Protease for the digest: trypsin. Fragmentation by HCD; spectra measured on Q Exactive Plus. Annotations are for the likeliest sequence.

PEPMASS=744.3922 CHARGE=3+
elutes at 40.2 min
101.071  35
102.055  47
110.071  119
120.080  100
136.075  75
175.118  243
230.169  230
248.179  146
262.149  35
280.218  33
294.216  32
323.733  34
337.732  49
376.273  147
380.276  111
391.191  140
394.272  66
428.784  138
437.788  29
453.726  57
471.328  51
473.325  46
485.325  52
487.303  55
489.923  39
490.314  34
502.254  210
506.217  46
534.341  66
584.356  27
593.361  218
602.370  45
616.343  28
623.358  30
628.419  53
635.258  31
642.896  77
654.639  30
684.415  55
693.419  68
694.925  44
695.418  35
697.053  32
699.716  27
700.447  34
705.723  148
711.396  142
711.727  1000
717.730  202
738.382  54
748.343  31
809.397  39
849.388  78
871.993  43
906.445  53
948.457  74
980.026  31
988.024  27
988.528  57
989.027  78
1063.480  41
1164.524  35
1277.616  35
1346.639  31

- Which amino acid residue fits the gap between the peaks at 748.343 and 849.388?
  Between the peaks lies a gap of 101.045, matching threonine (T), for which the residue mass is 101.048.

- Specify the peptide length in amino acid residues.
  It has 15 residues.

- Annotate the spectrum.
  - 175.12: y1 +R
- 391.19: y3 +TD
- 506.22: y4 +D
- 635.26: y5 +E
- 748.34: y6 +L
- 849.39: y7 +T
- 948.46: y8 +V
- 1063.48: y9 +D
- 1164.52: y10 +T
- 1277.62: y11 +L
- 294.22: b1++ +(tmt)-K(tmt)
- 337.73: b2++ +S
- 394.27: b3++ +I
- 1346.64: y12-H3PO4
- 428.78: b4-H3PO4++
- 485.33: b5-H3PO4++
- 593.36: b7-H3PO4++
- 642.90: b8-H3PO4++
- 693.42: b9-H3PO4++
- 871.99: b12-H3PO4++
- 980.03: b14-H3PO4++
- 711.73: precursor-H3PO4+++
- 738.38: precursor-H2O+++
- 102.06: imm E
- 230.17: whole tag

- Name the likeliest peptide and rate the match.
  1) (tmt)-K(tmt)SIS(ph)LTDVTLEDTDR, high

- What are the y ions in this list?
  y1, y3, y4, y5, y6, y7, y8, y9, y10 and y11.

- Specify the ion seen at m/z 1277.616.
  You are looking at y11 at m/z 1277.616, which corresponds to the last 11 residues (LTDVTLEDTDR), charge 1+.

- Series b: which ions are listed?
  b1, b2 and b3.